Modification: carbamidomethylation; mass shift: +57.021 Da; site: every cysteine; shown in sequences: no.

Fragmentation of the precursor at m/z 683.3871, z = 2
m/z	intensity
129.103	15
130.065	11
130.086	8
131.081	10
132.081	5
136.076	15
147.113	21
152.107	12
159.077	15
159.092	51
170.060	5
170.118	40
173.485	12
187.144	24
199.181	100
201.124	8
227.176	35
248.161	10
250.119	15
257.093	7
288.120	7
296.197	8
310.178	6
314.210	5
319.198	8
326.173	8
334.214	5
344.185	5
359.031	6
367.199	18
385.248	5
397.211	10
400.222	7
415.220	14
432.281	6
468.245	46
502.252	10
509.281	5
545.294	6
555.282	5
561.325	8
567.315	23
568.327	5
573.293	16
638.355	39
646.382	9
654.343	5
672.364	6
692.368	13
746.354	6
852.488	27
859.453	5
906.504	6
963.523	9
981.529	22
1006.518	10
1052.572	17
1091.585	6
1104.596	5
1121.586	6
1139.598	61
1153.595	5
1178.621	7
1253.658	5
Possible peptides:
- LLSAEK[hydroxyisobutyryl]AVTGYK | 90%
Modifications: hydroxyisobutyrylation on K6; Elemental formula: C62H104N14O20; Calculated monoisotopic mass: 1364.7551 Da; Precursor mass error: +3.3 ppm; Cleavages seen: 10 of 11; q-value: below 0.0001; From protein: Plectin (Plec, Q9QXS1); Location: 3570-3581; Precursor neutral mass: 1364.760 Da; Residues the ladder does not order: none
Annotation:
  129.10 y1-H2O
  130.09 y1-NH3
  131.08 internal-SA-CO
  136.08 immonium Y
  147.11 y1
  159.08 internal-SA
  199.18 a2
  201.12 internal-LS
  227.18 b2
  288.12 internal-SAE
  296.20 b3-H2O
  310.18 y2
  314.21 b3
  326.17 internal-EK[hydroxyisobutyryl]-H2O
  344.19 internal-EK[hydroxyisobutyryl]
  367.20 y3
  385.25 b4
  397.21 internal-AEK[hydroxyisobutyryl]-H2O
  415.22 internal-AEK[hydroxyisobutyryl]
  468.25 y4
  502.25 internal-SAEK[hydroxyisobutyryl]
  567.32 y5
  638.36 y6
  852.49 y7
  963.52 y8-H2O
  981.53 y8
  1052.57 y9
  1121.59 y10-H2O
  1139.60 y10

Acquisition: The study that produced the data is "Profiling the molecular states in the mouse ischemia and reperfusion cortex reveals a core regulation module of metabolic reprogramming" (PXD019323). The sample comes from Mus musculus. The protease used was trypsin. The instrument in this experiment was Q Exactive Plus; ions were fragmented by HCD.